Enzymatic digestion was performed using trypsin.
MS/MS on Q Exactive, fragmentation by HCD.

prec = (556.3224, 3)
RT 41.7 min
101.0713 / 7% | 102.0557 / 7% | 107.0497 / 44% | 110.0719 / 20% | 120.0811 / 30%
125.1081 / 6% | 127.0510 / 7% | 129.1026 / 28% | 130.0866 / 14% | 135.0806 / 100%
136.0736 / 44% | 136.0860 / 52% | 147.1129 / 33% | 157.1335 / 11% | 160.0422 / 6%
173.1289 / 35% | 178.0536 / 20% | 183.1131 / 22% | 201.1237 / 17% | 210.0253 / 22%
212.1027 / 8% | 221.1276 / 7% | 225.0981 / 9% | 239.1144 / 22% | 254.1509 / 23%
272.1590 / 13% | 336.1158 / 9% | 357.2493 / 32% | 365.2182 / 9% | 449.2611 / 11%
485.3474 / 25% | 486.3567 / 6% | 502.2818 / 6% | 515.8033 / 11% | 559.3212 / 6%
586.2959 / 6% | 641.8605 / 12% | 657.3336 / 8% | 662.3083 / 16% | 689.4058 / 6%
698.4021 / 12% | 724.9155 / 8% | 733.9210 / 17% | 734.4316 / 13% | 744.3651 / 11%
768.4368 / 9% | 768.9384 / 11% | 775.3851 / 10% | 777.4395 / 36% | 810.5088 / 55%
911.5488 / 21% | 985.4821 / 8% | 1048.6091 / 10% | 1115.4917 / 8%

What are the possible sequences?
LSALFSHTPLDKPLK
Reliability: 0.99

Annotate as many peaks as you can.
- 110.0719: immonium H
- 120.0811: immonium F
- 129.1026: y1-H2O
- 130.0866: y1-NH3
- 147.1129: y1
- 173.1289: a2
- 183.1131: b2-H2O
- 201.1237: b2
- 225.0981: int(SH)
- 239.1144: int(HT)
- 254.1509: b3-H2O
- 272.1590: b3
- 357.2493: y3
- 485.3474: y4
- 515.8033: y9-H2O++
- 559.3212: y10-H2O++
- 641.8605: y11++
- 689.4058: y12-H2O++
- 698.4021: y12++
- 724.9155: y13-H2O++
- 733.9210: y13++
- 768.4368: y14-H2O++
- 768.9384: y14-H2O++ iso1
- 777.4395: y14++
- 810.5088: y7
- 911.5488: y8
- 1048.6091: y9

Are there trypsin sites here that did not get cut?
No missed cleavages.

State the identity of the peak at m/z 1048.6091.
The peak at m/z 1048.6091 comes from y9, that is, the last 9 residues (HTPLDKPLK), charge 1+.